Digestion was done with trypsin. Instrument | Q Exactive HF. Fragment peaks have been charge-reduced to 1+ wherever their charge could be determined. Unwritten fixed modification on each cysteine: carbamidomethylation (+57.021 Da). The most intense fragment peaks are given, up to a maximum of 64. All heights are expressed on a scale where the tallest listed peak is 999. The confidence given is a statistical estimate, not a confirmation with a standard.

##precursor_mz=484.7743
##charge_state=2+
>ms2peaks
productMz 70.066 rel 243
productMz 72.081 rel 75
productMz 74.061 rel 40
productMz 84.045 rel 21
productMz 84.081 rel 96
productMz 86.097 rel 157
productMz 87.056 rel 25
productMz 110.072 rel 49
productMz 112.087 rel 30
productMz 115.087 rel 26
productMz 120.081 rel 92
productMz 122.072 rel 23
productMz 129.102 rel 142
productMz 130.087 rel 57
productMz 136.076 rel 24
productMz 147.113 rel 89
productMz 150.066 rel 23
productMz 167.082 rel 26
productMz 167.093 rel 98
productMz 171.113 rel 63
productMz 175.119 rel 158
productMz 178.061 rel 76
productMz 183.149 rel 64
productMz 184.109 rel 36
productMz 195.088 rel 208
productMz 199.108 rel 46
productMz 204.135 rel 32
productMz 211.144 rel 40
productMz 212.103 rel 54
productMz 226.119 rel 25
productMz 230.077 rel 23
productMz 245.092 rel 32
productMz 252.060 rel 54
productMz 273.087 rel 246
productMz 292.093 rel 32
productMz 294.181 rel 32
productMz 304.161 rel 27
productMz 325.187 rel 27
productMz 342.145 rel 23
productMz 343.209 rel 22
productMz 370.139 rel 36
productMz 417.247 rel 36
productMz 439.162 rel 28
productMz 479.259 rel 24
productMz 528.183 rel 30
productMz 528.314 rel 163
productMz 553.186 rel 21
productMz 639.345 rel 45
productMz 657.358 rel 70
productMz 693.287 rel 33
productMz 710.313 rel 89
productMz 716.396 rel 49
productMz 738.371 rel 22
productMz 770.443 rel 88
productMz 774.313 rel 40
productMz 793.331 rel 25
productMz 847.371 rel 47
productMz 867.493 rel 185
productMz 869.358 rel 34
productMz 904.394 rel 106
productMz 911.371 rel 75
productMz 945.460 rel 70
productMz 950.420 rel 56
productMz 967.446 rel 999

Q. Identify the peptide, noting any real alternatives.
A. TPIEPQVGK (near certain)

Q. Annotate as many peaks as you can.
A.
mz,ion
70.066,imm(P)
867.493,y8
528.314,y5
86.097,imm(L/I)
129.102,y1-H2O
84.081,imm(K-NH3)
147.113,y1
770.443,y7
72.081,imm(V)
657.358,y6
171.113,a2
130.087,y1-NH3
199.108,b2
639.345,y6-H2O
74.061,a1
294.181,b3-H2O
204.135,y2
325.187,internal PQV
84.045,imm(E-H2O)

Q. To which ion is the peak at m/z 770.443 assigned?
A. The ion at m/z 770.443 is y7, corresponding to the last 7 residues (IEPQVGK), charge 1+.

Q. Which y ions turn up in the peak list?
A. y1, y2, y5, y6, y7 and y8.